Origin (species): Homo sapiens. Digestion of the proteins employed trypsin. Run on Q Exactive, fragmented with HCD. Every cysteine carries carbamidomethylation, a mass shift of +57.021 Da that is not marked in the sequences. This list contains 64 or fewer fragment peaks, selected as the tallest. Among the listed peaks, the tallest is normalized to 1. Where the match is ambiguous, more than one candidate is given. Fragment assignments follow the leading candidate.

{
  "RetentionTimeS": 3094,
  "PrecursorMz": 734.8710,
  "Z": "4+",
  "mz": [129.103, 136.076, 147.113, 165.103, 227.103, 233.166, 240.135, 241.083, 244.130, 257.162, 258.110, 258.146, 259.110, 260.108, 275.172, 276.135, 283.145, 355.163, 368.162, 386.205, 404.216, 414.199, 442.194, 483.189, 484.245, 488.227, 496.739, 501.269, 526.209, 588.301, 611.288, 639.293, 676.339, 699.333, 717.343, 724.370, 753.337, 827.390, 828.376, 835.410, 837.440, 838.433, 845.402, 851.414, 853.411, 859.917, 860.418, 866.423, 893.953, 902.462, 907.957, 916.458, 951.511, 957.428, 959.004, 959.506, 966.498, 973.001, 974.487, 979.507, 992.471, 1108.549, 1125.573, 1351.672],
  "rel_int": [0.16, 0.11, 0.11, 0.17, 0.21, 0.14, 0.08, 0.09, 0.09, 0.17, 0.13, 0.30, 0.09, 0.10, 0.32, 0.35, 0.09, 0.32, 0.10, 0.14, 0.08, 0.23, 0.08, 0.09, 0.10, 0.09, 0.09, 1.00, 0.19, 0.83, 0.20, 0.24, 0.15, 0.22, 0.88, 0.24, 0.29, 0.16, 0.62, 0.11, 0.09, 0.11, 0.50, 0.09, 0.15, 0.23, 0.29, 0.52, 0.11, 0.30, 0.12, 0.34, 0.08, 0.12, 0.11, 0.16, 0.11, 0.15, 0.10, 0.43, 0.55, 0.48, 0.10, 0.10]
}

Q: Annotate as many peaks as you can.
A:
- y4, 501.269
- y6, 717.343
- y5, 588.301
- y7-NH3, 828.376
- y8, 992.471
- b7, 866.423
- y7, 845.402
- b9, 1108.549
- b8, 979.507
- FQ internal, 276.135
- b15++, 916.458
- PEQ internal, 355.163
- y2, 275.172
- y2-NH3, 258.146
- b14++ isotope, 860.418
- b6, 753.337
- b5, 639.293
- b14++, 859.917
- y7-H2O++, 414.199
- y6-H2O, 699.333
- PE internal, 227.103
- b4, 526.209
- y2-H2O, 257.162
- y7-H2O, 827.390
- y1-H2O, 129.103
- b16++, 973.001
- b11++, 676.339
- y3-H2O, 386.205
- QE internal, 258.110
- Imm-Y, 136.076
- y1, 147.113
- y4-NH3, 484.245
- b11, 1351.672
- YFG internal, 368.162
- b2, 260.108
- DYFG internal, 483.189
- KD internal, 244.130
- y8-NH3++, 488.227
- y8++, 496.739
- QESP internal, 442.194
- y3, 404.216
- a8, 951.511

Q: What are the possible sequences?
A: VCEHLNLLEKDYFGLLFQESPEQK
Estimated probability: 0.99